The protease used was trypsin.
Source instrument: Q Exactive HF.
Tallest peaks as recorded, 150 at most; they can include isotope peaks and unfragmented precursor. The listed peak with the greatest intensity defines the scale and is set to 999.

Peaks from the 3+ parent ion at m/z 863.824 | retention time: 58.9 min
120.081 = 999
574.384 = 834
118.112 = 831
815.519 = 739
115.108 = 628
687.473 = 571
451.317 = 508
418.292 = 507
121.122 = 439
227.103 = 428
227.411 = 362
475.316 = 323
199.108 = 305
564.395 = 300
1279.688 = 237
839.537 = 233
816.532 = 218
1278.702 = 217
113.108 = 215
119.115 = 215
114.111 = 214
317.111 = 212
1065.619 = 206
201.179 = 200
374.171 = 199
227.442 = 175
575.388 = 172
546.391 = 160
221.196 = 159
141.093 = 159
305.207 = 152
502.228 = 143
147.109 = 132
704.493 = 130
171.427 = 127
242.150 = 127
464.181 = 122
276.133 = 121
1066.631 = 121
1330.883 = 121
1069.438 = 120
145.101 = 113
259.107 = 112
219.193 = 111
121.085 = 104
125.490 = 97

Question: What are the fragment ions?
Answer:
451.317 y(1) +K[iTRAQ8plex]
564.395 y(2) +L
839.537 y(4) +FQ
1065.619 y(6) +PE
418.292 b(1) +[iTRAQ8plex]-I
475.316 b(2) +G
574.384 b(3) +V
687.473 b(4) +L
815.519 b(5) +Q
1278.702 b(9)
546.391 a(3)
199.108 int. PE-CO
227.103 int. PE
242.150 int. LQ
276.133 int. QF
374.171 int. FPE
502.228 int. PEFQ
113.108 reporter ion
114.111 reporter ion
115.108 reporter ion
118.112 reporter ion
119.115 reporter ion
121.122 reporter ion
575.388 b(3) isotope
1066.631 y(6) isotope

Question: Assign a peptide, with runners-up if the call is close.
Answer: [iTRAQ8plex]-IGVLQFSNDVFPEFQLK[iTRAQ8plex], 0.99